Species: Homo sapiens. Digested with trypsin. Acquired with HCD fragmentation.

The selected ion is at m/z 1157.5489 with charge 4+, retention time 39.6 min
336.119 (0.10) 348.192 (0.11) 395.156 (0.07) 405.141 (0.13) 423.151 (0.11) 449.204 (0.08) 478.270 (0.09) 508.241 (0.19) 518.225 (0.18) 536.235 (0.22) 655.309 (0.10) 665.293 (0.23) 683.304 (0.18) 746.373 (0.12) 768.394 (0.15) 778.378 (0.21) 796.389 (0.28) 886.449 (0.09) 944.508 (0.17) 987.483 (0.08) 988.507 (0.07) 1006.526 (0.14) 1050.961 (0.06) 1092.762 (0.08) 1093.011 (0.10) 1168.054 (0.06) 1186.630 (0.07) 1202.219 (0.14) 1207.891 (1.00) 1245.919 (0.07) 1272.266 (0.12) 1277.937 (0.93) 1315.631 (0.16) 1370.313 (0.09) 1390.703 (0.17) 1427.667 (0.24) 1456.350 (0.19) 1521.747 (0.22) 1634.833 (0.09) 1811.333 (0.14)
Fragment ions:
  478.270 y4
  1390.703 y12
  1521.747 y13 +M
  1634.833 y14 +I
  886.449 y15^2 +H
  987.483 y17^2 +AM
  1168.054 y20^2 +TME
  1811.333 y31^2
  1207.891 y31^3
  1277.937 y33^3 +PI
  1315.631 y34^3 +I
  1456.350 y38^3
  348.192 b3 +FLS
  683.304 b6 +N[Deamidated]GY
  796.389 b7 +I
  1006.526 b9 +PI
  944.508 y8-H2O
  665.293 b6-H2O
  778.378 b7-H2O
  988.507 b9-H2O
  655.309 a6
  768.394 a7
  336.119 internal-N[Deamidated]GY
  423.151 internal-SN[Deamidated]GY
  449.204 internal-N[Deamidated]GYI
Candidates, best first:
- FLSN[Deamidated]GYIPIPGQQDKDNFQETMEAMHIMGFSHEEILSMLK [90%]
Elemental formula: C205H312N50O64S4 | Calculated mass: 4626.1579 Da | Precursor mass error: +1.8 ppm | Share of listed intensity explained: 73% | Species: Homo sapiens | Measured neutral mass: 4626.166 Da | Order not shown by the fragments: F1-L2, N4-Y6, P8-I9, P10-E20, T21-E23, A24-M25, G29-L36, S37-K40